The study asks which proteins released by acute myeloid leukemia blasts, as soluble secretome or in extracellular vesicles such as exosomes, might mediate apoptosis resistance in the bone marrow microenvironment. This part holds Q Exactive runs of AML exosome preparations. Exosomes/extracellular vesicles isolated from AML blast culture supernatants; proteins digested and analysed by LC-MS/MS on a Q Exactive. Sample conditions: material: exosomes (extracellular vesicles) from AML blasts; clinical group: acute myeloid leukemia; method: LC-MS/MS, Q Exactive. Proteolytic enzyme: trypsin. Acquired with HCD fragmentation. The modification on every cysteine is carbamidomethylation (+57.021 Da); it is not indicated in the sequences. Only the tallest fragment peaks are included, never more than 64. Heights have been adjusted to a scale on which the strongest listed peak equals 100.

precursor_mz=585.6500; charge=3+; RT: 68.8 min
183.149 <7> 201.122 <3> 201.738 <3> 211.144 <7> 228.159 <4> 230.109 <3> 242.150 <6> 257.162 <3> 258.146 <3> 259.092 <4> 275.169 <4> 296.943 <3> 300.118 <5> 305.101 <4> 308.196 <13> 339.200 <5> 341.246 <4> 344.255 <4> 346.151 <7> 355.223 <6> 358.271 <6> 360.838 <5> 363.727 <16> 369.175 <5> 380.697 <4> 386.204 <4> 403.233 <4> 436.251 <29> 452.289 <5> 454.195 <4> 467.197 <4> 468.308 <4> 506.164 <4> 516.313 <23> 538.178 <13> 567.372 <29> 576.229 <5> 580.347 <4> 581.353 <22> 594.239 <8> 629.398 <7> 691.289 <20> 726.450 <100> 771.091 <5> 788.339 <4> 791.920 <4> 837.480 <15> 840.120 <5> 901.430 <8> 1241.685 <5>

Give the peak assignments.
275.169	y2 +QK
403.233	y3 +Q
516.313	y4 +L
629.398	y5 +I
726.450	y6 +P
363.727	y6^2+
581.353	y10^2+
594.239	b5
691.289	b6 +P
788.339	b7 +P
901.430	b8 +L
257.162	y2-H2O
258.146	y2-NH3
386.204	y3-NH3
837.480	y7-NH3
300.118	b3-H2O
576.229	b5-H2O
183.149	int PL-CO
211.144	int PL
242.150	int LQ
259.092	int EE
308.196	int PPL
339.200	int PLQ
452.289	int LQPI
580.347	int PILQQ

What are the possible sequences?
- STEEFPPLQPILQQK [very strong]

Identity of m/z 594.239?
Ion: b5. m/z: 594.239. Corresponds to the first 5 residues (STEEF), charge 1+.

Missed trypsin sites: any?
None present.

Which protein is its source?
Integrin alpha-4 (ITGA4, P13612), residues 592 to 606.

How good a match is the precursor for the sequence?
Referenced to the computed m/z of 585.6490, the error is +1.8 ppm.